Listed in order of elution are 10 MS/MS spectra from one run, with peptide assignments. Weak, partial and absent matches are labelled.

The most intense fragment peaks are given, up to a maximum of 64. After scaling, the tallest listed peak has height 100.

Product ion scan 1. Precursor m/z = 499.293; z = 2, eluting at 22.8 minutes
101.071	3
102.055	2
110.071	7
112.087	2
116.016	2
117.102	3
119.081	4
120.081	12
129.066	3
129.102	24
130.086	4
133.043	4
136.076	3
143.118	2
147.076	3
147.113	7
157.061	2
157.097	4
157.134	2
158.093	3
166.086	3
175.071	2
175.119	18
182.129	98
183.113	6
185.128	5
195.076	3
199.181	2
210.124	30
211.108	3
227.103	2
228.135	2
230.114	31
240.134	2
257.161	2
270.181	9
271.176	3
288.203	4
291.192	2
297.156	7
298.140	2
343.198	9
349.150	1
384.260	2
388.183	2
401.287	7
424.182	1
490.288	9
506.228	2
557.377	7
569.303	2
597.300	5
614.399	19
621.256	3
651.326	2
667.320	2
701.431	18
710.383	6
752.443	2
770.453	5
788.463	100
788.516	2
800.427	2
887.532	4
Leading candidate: QVS(-h2o)SGGVLLR (confidence 85%); else another sequence or form (confidence 15%)
Modified residues: dehydration on S3
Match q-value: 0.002
Peak labels:
101.071	3	a1
102.055	2	?
110.071	7	?
112.087	2	Imm-R-NH3
116.016	2	?
117.102	3	?
119.081	4	?
120.081	12	?
129.066	3	?
129.102	24	?
130.086	4	?
133.043	4	?
136.076	3	?
143.118	2	?
147.076	3	?
147.113	7	?
157.061	2	?
157.097	4	?
157.134	2	?
158.093	3	y1-NH3
166.086	3	?
175.071	2	?
175.119	18	y1
182.129	98	?
183.113	6	?
185.128	5	?
195.076	3	?
199.181	2	?
210.124	30	b2-H2O
211.108	3	b2-NH3
227.103	2	?
228.135	2	b2
230.114	31	?
240.134	2	?
257.161	2	?
270.181	9	int. GVL
271.176	3	y2-NH3
288.203	4	y2
291.192	2	?
297.156	7	b3
298.140	2	?
343.198	9	?
349.150	1	?
384.260	2	y3-NH3
388.183	2	?
401.287	7	y3
424.182	1	b5-NH3
490.288	9	p-H2O++
506.228	2	?
557.377	7	y5
569.303	2	a7
597.300	5	b7
614.399	19	y6
621.256	3	?
651.326	2	?
667.320	2	?
701.431	18	y7
710.383	6	b8
752.443	2	y8-H2O
770.453	5	y8
788.463	100	?
788.516	2	?
800.427	2	?
887.532	4	?

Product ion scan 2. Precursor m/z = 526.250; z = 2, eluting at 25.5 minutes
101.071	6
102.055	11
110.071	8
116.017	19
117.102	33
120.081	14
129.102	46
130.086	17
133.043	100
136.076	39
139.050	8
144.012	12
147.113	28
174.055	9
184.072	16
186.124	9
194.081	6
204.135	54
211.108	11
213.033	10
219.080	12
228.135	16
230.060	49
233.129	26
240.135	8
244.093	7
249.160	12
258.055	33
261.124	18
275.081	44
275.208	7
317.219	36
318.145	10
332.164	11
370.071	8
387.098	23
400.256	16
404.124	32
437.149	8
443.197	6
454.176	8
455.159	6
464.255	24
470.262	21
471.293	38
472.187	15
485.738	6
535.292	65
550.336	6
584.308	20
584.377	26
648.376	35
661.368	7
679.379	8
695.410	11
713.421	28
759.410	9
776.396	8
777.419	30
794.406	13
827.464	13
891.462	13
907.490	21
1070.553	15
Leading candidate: C(cam)NELAM(ox)LGK (confidence 99%)
Modified residues: carbamidomethylation on C1 and oxidation on M6
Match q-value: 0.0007
Protein: Vitamin D-binding protein (Gc, P21614)
Location: 29-37
Protein's organism: Mus musculus
Peak labels:
101.071	6	?
102.055	11	Imm-E
110.071	8	?
116.017	19	?
117.102	33	?
120.081	14	?
129.102	46	y1-H2O
130.086	17	y1-NH3
133.043	100	a1
136.076	39	?
139.050	8	?
144.012	12	?
147.113	28	y1
174.055	9	?
184.072	16	?
186.124	9	y2-H2O
194.081	6	?
204.135	54	y2
211.108	11	?
213.033	10	?
219.080	12	int. AM(ox)
228.135	16	?
230.060	49	?
233.129	26	?
240.135	8	?
244.093	7	int. NE
249.160	12	?
258.055	33	b2-NH3
261.124	18	?
275.081	44	b2
275.208	7	?
317.219	36	y3
318.145	10	?
332.164	11	int. LAM(ox)
370.071	8	?
387.098	23	b3-NH3
400.256	16	y4-CH4SO
404.124	32	b3
437.149	8	?
443.197	6	?
454.176	8	?
455.159	6	?
464.255	24	y4
470.262	21	?
471.293	38	y5-CH4SO
472.187	15	?
485.738	6	?
535.292	65	y5
550.336	6	?
584.308	20	?
584.377	26	y6-CH4SO
648.376	35	y6
661.368	7	?
679.379	8	?
695.410	11	?
713.421	28	y7-CH4SO
759.410	9	y7-H2O
776.396	8	?
777.419	30	y7
794.406	13	?
827.464	13	y8-CH4SO
891.462	13	y8
907.490	21	?
1070.553	15	?

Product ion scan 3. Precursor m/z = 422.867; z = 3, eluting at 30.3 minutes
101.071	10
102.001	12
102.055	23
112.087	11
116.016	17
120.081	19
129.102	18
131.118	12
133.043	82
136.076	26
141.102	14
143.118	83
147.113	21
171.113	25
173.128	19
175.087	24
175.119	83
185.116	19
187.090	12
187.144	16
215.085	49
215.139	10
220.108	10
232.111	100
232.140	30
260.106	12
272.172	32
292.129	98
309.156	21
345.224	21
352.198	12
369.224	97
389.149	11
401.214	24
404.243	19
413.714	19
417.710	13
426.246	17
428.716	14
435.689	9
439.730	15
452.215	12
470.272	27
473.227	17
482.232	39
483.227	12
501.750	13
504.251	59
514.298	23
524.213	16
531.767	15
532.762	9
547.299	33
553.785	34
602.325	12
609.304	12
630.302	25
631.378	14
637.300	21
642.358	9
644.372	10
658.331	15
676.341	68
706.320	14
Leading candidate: not identified

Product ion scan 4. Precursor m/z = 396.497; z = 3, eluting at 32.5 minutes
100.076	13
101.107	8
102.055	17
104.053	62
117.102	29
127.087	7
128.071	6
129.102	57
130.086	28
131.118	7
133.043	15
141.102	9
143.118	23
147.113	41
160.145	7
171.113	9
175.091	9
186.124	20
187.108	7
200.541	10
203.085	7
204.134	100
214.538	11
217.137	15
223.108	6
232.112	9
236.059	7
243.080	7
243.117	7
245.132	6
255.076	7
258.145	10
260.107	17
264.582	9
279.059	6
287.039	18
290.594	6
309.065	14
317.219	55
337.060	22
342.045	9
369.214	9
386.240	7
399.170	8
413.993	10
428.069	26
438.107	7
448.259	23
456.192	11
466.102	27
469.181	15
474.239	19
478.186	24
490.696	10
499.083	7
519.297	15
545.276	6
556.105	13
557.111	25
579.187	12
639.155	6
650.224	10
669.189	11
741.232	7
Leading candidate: VC(cam)NELAMLGK with an iron(III) ion in place of three protons (+52.911 Da) (unlocalised) (confidence 90%)
Protein: Vitamin D-binding protein (Gc, P21614)
Location: 28-37
Protein's organism: Mus musculus
Peak labels:
100.076	13	?
101.107	8	Imm-K
102.055	17	?
104.053	62	Imm-M
117.102	29	?
127.087	7	?
128.071	6	?
129.102	57	y1-H2O
130.086	28	y1-NH3
131.118	7	?
133.043	15	Imm-C(cam)
141.102	9	?
143.118	23	?
147.113	41	y1
160.145	7	?
171.113	9	?
175.091	9	?
186.124	20	y2-H2O
187.108	7	y2-NH3
200.541	10	?
203.085	7	?
204.134	100	y2
214.538	11	?
217.137	15	?
223.108	6	?
232.112	9	a2
236.059	7	?
243.080	7	?
243.117	7	?
245.132	6	?
255.076	7	?
258.145	10	?
260.107	17	b2
264.582	9	?
279.059	6	?
287.039	18	?
290.594	6	?
309.065	14	?
317.219	55	y3
337.060	22	?
342.045	9	?
369.214	9	?
386.240	7	?
399.170	8	?
413.993	10	?
428.069	26	?
438.107	7	?
448.259	23	y4
456.192	11	?
466.102	27	?
469.181	15	?
474.239	19	?
478.186	24	?
490.696	10	?
499.083	7	?
519.297	15	y5
545.276	6	?
556.105	13	b4
557.111	25	?
579.187	12	?
639.155	6	?
650.224	10	?
669.189	11	b5
741.232	7	?

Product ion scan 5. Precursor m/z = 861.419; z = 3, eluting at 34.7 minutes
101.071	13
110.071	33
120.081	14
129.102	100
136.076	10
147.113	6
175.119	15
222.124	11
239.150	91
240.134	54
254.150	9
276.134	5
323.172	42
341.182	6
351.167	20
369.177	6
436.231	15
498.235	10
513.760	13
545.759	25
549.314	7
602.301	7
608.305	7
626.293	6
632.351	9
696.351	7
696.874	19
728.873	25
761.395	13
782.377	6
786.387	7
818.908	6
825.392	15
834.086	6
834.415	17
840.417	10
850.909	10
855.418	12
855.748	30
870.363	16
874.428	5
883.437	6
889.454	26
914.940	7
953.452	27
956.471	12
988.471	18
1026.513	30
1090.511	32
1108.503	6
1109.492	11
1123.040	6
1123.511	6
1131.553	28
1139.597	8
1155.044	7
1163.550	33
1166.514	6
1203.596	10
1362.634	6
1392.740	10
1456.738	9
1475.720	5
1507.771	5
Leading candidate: QKPD(-h2o)GVFQEDGPVIHQEM(ox)IGGFR (confidence 80%); else another sequence or form (confidence 20%)
Peak labels:
101.071	13	a1
110.071	33	Imm-H
120.081	14	b2-H2O++
129.102	100	?
136.076	10	?
147.113	6	?
175.119	15	y1
222.124	11	?
239.150	91	b2-H2O
240.134	54	b2-NH3
254.150	9	int. GPV
276.134	5	int. FQ
323.172	42	int. KPD(-h2o)
341.182	6	?
351.167	20	int. PD(-h2o)GV
369.177	6	int. DGPV
436.231	15	y4
498.235	10	int. PD(-h2o)GVF
513.760	13	y9-CH4SO++
545.759	25	y9++
549.314	7	y5
602.301	7	y10++
608.305	7	?
626.293	6	int. PD(-h2o)GVFQ
632.351	9	y6-CH4SO
696.351	7	y6
696.874	19	y13-CH4SO++
728.873	25	y13++
761.395	13	y7-CH4SO
782.377	6	?
786.387	7	y14++
818.908	6	y15-CH4SO++
825.392	15	y7
834.086	6	?
834.415	17	?
840.417	10	?
850.909	10	y15++
855.418	12	p-H2O+++
855.748	30	p-NH3+++
870.363	16	?
874.428	5	?
883.437	6	?
889.454	26	y8-CH4SO
914.940	7	y16++
953.452	27	y8
956.471	12	y17-CH4SO++
988.471	18	y17++
1026.513	30	y9-CH4SO
1090.511	32	y9
1108.503	6	b10-H2O
1109.492	11	b10-NH3
1123.040	6	?
1123.511	6	?
1131.553	28	y21-CH4SO++
1139.597	8	y10-CH4SO
1155.044	7	y21-NH3++
1163.550	33	y21++
1166.514	6	b11-NH3
1203.596	10	y10
1362.634	6	b13-NH3
1392.740	10	y13-CH4SO
1456.738	9	y13
1475.720	5	b14-NH3
1507.771	5	y14-CH4SO

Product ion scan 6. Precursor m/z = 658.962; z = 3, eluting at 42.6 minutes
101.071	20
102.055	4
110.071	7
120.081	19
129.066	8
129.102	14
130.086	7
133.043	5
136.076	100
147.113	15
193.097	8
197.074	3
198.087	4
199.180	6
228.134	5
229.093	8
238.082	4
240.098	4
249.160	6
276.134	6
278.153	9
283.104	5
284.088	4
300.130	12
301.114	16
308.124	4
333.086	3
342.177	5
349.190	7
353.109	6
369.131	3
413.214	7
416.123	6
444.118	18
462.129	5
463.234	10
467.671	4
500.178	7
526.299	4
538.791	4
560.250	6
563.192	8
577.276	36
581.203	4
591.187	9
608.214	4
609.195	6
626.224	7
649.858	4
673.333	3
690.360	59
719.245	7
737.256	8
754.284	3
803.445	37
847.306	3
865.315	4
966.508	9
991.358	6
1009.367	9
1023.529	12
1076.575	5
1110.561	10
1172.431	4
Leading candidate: EN(deam)GC(cam)FQQSGYLLNNAMK (confidence 99%)
Modified residues: deamidation on N2 and carbamidomethylation on C4
Protein: Pregnancy zone protein (Pzp, Q61838)
Location: 1089-1105
Protein's organism: Mus musculus
Peak labels:
101.071	20	Imm-Q
102.055	4	a1
110.071	7	?
120.081	19	Imm-F
129.066	8	?
129.102	14	y1-H2O
130.086	7	y1-NH3
133.043	5	Imm-C(cam)
136.076	100	Imm-Y
147.113	15	y1
193.097	8	?
197.074	3	?
198.087	4	?
199.180	6	?
228.134	5	int. LN
229.093	8	int. NN
238.082	4	?
240.098	4	?
249.160	6	?
276.134	6	int. FQ
278.153	9	y2
283.104	5	?
284.088	4	b3-H2O
300.130	12	int. NNA
301.114	16	?
308.124	4	int. SGY
333.086	3	int. N(deam)GC(cam)
342.177	5	int. LNN
349.190	7	y3
353.109	6	?
369.131	3	?
413.214	7	int. LNNA
416.123	6	?
444.118	18	b4-H2O
462.129	5	b4
463.234	10	y4
467.671	4	?
500.178	7	?
526.299	4	?
538.791	4	?
560.250	6	y5-NH3
563.192	8	?
577.276	36	y5
581.203	4	a5
591.187	9	b5-H2O
608.214	4	?
609.195	6	b5
626.224	7	?
649.858	4	?
673.333	3	y6-NH3
690.360	59	y6
719.245	7	b6-H2O
737.256	8	b6
754.284	3	?
803.445	37	y7
847.306	3	b7-H2O
865.315	4	b7
966.508	9	y8
991.358	6	b9-H2O
1009.367	9	b9
1023.529	12	y9
1076.575	5	?
1110.561	10	y10
1172.431	4	b10

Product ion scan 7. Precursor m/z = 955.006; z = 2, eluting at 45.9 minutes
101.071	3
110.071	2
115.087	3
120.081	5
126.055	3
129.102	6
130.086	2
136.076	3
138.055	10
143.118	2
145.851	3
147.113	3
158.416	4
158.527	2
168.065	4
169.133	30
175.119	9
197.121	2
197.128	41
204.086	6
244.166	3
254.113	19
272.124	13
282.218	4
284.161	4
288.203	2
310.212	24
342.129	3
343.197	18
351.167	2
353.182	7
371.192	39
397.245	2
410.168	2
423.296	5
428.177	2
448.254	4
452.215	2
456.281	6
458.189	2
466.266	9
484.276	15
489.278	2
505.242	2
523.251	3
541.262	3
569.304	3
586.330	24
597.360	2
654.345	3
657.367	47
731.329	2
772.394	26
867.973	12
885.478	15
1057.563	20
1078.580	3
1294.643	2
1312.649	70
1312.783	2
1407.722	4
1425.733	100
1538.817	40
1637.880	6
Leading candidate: SSPVIID(-h2o)ASTAIDAPSNLR (confidence 60%); else SSPVIIDAS(-h2o)TAIDAPSNLR (confidence 30%)
Positional isomers that this scan does not fully resolve.
Protein: Fibronectin (Fn1, P11276)
Location: 1982-2000
Protein's organism: Mus musculus
Peak labels, assuming the first:
101.071	3	?
110.071	2	?
115.087	3	?
120.081	5	?
126.055	3	?
129.102	6	?
130.086	2	?
136.076	3	?
138.055	10	?
143.118	2	?
145.851	3	?
147.113	3	?
158.416	4	?
158.527	2	?
168.065	4	?
169.133	30	int. PV-CO
175.119	9	y1
197.121	2	?
197.128	41	int. PV
204.086	6	?
244.166	3	?
254.113	19	b3-H2O
272.124	13	b3
282.218	4	?
284.161	4	int. SPV
288.203	2	y2
310.212	24	int. PVI
342.129	3	?
343.197	18	a4
351.167	2	?
353.182	7	b4-H2O
371.192	39	b4
397.245	2	int. SPVI
410.168	2	?
423.296	5	int. PVII
428.177	2	?
448.254	4	?
452.215	2	?
456.281	6	a5
458.189	2	?
466.266	9	b5-H2O
484.276	15	b5
489.278	2	y4
505.242	2	?
523.251	3	?
541.262	3	?
569.304	3	y5-NH3
586.330	24	y5
597.360	2	b6
654.345	3	?
657.367	47	y6
731.329	2	?
772.394	26	y7
867.973	12	y17++
885.478	15	y8
1057.563	20	y10
1078.580	3	?
1294.643	2	y13-H2O
1312.649	70	y13
1312.783	2	?
1407.722	4	y14-H2O
1425.733	100	y14
1538.817	40	y15
1637.880	6	y16

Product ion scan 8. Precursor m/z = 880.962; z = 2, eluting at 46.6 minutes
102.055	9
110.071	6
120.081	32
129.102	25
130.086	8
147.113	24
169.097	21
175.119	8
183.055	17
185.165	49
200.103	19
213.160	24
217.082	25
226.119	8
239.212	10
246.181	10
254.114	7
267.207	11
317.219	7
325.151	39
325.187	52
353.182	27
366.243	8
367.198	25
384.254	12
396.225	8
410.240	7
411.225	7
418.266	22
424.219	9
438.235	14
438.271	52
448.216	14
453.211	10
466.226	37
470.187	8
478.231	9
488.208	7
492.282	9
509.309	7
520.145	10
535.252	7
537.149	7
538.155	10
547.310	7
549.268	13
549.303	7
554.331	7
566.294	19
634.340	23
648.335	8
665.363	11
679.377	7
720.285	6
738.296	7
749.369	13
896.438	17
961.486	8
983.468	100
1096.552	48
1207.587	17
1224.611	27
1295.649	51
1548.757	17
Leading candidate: LVD(-h2o)GVAQISFDSETAVK (confidence 85%); else another sequence or form (confidence 15%)
Modified residues: dehydration on D3
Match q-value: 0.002
Peak labels:
102.055	9	Imm-E
110.071	6	?
120.081	32	Imm-F
129.102	25	y1-H2O
130.086	8	y1-NH3
147.113	24	y1
169.097	21	?
175.119	8	?
183.055	17	?
185.165	49	a2
200.103	19	int. AQ
213.160	24	b2
217.082	25	int. SE
226.119	8	?
239.212	10	?
246.181	10	y2
254.114	7	int. VD(-h2o)G
267.207	11	?
317.219	7	y3
325.151	39	int. D(-h2o)GVA
325.187	52	?
353.182	27	int. VD(-h2o)GV
366.243	8	?
367.198	25	b4
384.254	12	?
396.225	8	?
410.240	7	?
411.225	7	?
418.266	22	y4
424.219	9	?
438.235	14	?
438.271	52	?
448.216	14	?
453.211	10	?
466.226	37	?
470.187	8	?
478.231	9	?
488.208	7	?
492.282	9	?
509.309	7	?
520.145	10	?
535.252	7	?
537.149	7	?
538.155	10	?
547.310	7	y5
549.268	13	?
549.303	7	?
554.331	7	?
566.294	19	?
634.340	23	y6
648.335	8	?
665.363	11	b7
679.377	7	?
720.285	6	?
738.296	7	?
749.369	13	y7
896.438	17	y8
961.486	8	?
983.468	100	y9
1096.552	48	y10
1207.587	17	y11-NH3
1224.611	27	y11
1295.649	51	y12
1548.757	17	y15

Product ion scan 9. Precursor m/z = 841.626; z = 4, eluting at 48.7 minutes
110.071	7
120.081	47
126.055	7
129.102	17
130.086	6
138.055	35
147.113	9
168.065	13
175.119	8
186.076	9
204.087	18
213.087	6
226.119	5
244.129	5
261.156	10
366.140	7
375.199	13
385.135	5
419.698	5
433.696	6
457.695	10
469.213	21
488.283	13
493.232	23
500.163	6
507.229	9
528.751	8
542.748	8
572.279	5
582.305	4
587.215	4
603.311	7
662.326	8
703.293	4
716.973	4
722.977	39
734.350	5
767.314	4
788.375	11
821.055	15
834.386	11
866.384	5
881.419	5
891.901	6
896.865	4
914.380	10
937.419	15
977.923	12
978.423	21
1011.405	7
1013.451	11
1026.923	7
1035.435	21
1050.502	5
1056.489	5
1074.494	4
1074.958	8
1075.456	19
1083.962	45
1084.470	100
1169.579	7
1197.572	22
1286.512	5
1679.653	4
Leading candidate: FPSLHGDC(cam)VALPN(deam)GDDGEC(cam)RGNLFMDINNK (confidence 95%)
Modified residues: carbamidomethylation on C8, deamidation on N13 and carbamidomethylation on C19
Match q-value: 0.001
Protein: Kininogen-1 (Kng1, O08677)
Location: 210-239
Protein's organism: Mus musculus
Peak labels:
110.071	7	Imm-H
120.081	47	Imm-F
126.055	7	?
129.102	17	y1-H2O
130.086	6	y1-NH3
138.055	35	?
147.113	9	y1
168.065	13	?
175.119	8	?
186.076	9	?
204.087	18	?
213.087	6	int. PN(deam)
226.119	5	?
244.129	5	y2-NH3
261.156	10	y2
366.140	7	?
375.199	13	y3
385.135	5	int. PN(deam)GD
419.698	5	?
433.696	6	?
457.695	10	b8++
469.213	21	?
488.283	13	y4
493.232	23	?
500.163	6	int. PN(deam)GDD
507.229	9	b9++
528.751	8	?
542.748	8	b10++
572.279	5	?
582.305	4	b5
587.215	4	?
603.311	7	y5
662.326	8	?
703.293	4	?
716.973	4	?
722.977	39	y19+++
734.350	5	y6
767.314	4	?
788.375	11	?
821.055	15	?
834.386	11	y14++
866.384	5	?
881.419	5	y7
891.901	6	y15++
896.865	4	?
914.380	10	b8
937.419	15	?
977.923	12	y17++
978.423	21	y17++ isotope
1011.405	7	?
1013.451	11	b9
1026.923	7	y18-NH3++
1035.435	21	y18++
1050.502	5	?
1056.489	5	?
1074.494	4	?
1074.958	8	y19-H2O++
1075.456	19	y19-NH3++
1083.962	45	y19++
1084.470	100	y19++ isotope
1169.579	7	a11
1197.572	22	b11
1286.512	5	?
1679.653	4	?

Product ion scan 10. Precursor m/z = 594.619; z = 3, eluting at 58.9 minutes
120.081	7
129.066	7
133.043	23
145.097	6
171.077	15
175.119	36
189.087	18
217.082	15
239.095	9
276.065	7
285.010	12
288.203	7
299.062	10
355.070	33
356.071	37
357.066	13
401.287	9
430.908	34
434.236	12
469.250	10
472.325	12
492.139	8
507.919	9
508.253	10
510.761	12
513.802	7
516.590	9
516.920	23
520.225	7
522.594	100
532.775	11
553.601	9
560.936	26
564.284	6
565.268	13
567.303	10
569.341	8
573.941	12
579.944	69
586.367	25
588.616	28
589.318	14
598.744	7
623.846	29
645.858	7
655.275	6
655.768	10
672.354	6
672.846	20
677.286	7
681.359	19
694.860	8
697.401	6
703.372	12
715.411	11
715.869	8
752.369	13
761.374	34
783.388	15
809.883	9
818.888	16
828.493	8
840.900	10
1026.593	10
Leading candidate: no peptide assigned

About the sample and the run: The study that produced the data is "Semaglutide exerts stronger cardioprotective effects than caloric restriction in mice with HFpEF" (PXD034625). Derived from Mus musculus. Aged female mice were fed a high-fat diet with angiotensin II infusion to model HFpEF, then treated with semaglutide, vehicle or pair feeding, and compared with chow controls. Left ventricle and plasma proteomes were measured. Conditions of this sample: material: blood plasma. Protein digestion was performed with trypsin. Note that fragmentation was by HCD.